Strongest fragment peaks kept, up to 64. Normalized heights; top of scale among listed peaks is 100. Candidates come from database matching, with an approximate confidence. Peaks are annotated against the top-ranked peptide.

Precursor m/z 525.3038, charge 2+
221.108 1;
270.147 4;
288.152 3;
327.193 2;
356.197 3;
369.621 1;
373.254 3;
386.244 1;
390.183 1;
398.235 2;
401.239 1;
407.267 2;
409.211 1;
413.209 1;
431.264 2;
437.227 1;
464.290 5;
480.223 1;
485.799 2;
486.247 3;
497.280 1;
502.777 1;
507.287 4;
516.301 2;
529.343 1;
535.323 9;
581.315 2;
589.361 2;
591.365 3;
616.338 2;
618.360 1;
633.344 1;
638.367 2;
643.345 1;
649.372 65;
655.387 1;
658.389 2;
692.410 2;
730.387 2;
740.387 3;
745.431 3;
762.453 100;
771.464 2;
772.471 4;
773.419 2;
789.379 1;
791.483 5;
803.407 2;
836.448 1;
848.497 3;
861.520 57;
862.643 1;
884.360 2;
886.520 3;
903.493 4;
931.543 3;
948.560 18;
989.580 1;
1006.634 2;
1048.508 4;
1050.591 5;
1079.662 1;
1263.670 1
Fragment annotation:
mz,ion
407.267,y(3)
464.290,y(4)
535.323,y(5)
649.372,y(6)
762.453,y(7)
861.520,y(8)
431.264,y(8)++
948.560,y(9)
288.152,b(3)
401.239,b(4)
643.345,b(7)
903.493,b(9)
745.431,y(7)-NH3
931.543,y(9)-NH3
270.147,b(3)-H2O
497.280,b(5)-H2O
516.301,parent-H2O++
Candidate: TSVINAGIFK
Conf.: high, 99%
PTMs: none
Elemental formula: C48H80N12O14
Mass error: +1.3 ppm
Explained intensity: 75%
Cleavages seen: 8 of 9
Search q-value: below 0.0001

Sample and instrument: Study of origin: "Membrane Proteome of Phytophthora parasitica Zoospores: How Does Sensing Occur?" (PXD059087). Organism(s): Phytophthora nicotianae. Digestion protease: trypsin. These spectra were measured on timsTOF Pro.